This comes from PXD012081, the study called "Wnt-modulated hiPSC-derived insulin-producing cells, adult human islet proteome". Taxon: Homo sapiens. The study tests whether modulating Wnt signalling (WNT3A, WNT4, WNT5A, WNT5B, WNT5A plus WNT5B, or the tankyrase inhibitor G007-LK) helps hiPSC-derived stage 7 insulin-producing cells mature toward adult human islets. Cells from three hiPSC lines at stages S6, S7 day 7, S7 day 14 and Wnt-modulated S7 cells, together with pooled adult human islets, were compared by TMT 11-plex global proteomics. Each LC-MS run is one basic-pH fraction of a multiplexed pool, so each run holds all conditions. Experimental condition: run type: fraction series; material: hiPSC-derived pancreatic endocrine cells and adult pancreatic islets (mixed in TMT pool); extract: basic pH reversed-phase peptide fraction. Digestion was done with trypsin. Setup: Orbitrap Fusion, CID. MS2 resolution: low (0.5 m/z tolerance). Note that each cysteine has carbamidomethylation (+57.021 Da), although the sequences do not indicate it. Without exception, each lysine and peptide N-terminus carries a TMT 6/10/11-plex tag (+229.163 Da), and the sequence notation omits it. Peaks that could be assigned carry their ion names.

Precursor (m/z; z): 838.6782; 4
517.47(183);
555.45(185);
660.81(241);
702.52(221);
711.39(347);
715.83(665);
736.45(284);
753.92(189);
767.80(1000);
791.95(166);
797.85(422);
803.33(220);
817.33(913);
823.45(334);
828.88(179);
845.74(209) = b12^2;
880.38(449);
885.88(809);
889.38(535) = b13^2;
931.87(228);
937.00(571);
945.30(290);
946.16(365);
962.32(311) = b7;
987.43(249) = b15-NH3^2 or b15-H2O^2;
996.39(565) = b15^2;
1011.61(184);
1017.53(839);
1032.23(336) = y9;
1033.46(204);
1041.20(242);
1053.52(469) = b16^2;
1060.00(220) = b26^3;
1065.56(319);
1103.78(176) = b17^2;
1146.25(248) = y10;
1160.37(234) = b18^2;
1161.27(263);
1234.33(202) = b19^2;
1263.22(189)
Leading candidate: GLTCEGDKTIVGSITNTNFGICHDAGR [high]
Calculated mass: 3350.6753 Da | Intensity explained: 26% | Cleavages seen: 9 of 26 | Organism: Homo sapiens | Order not fixed by the main ion series: G1-D7, K8-G12, I14-T15, G20-G26